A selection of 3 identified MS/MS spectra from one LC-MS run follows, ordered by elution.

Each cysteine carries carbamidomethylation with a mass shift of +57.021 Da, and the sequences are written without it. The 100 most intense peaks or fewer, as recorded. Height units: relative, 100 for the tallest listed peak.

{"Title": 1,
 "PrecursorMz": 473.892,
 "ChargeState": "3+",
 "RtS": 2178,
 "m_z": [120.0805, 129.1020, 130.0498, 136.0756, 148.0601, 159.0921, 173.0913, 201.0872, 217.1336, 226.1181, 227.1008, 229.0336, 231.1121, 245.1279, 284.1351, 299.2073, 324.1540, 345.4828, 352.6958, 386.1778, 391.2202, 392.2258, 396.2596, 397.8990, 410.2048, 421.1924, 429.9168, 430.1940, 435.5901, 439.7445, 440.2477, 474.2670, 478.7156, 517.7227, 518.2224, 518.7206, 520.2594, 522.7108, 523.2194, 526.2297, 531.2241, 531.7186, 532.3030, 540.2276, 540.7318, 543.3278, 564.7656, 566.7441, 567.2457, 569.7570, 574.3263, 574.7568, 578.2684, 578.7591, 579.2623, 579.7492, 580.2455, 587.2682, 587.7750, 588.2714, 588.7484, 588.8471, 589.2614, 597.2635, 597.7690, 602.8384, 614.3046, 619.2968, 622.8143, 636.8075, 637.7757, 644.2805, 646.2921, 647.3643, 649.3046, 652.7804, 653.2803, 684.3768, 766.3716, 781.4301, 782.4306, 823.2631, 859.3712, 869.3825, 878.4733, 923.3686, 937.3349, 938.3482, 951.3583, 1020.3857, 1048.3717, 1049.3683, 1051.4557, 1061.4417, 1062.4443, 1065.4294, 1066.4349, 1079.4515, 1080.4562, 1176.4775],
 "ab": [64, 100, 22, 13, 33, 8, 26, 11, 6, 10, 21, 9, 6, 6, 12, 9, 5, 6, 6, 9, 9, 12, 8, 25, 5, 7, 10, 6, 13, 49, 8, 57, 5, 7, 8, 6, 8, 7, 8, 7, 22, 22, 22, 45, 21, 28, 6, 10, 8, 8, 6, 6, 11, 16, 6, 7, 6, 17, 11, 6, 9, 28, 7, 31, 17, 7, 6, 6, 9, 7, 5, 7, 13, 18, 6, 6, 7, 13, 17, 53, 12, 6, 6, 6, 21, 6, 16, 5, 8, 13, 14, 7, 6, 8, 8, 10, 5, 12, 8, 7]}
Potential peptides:
  KWDSHFRESVE - 98%
Neutral mass: 1418.654 Da
Fragment matches: 120.0805 [immonium F], 148.0601 [y1], 130.0498 [y1-H2O], 766.3716 [y6], 587.2682 [b9(2+)], 578.7591 [b9-NH3(2+)], 646.2921 [y10(2+)], 587.7750 [b9(2+) iso1], 578.2684 [b9-H2O(2+)], 159.0921 [immonium W], 636.8075 [b10(2+)], 588.2714 [b9(2+) iso2], 579.2623 [b9-NH3(2+) iso1], 619.2968 [y5], 637.7757 [y10-NH3(2+)]
Probably mixed in: KAVPFPPSHRLTA [z=3] - 299.2073 [b3], 396.2596 [b4], 543.3278 [b5], 684.3768 [y6], 781.4301 [y7]

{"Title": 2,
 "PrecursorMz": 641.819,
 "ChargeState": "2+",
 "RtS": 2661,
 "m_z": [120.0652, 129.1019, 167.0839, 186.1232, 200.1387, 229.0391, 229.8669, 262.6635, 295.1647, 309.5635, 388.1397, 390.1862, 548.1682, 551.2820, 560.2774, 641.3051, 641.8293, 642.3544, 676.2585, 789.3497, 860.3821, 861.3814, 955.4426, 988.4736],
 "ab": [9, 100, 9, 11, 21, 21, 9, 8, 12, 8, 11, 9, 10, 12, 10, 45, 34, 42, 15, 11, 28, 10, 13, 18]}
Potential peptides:
  KCEEEIAKLY - 98%
Neutral mass: 1281.623 Da
Fragment matches: 860.3821 [b7], 988.4736 [b8], 676.2585 [b5], 295.1647 [y2], 551.2820 [b9(2+)], 789.3497 [b6], 861.3814 [b7 iso1], 548.1682 [internal CEEE]

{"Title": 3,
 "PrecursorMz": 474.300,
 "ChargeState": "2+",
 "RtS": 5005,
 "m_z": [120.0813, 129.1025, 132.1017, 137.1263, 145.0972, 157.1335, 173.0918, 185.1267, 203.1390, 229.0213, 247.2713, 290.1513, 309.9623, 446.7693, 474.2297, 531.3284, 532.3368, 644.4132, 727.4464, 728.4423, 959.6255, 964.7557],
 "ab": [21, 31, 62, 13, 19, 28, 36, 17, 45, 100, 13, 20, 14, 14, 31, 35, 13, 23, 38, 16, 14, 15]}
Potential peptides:
  KIAFAITAI - 95%
Neutral mass: 946.585 Da
Fragment matches: 132.1017 [y1], 203.1390 [y2], 727.4464 [b7-H2O], 173.0918 [internal TA], 531.3284 [b5], 644.4132 [b6], 120.0813 [immonium F], 290.1513 [internal AFA], 145.0972 [internal TA-CO], 185.1267 [y2-H2O], 532.3368 [b5 iso1]

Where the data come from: This sample is of Homo sapiens origin. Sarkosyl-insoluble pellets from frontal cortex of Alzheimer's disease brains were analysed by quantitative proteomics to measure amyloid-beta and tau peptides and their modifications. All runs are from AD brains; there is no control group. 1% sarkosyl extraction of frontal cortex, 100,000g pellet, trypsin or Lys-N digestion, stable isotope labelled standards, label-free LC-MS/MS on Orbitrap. Conditions of this sample: material: frontal cortex; clinical group: Alzheimer's disease. Proteins were digested with Lys-N. Fragmentation was carried out by HCD, with Orbitrap Eclipse as the instrument.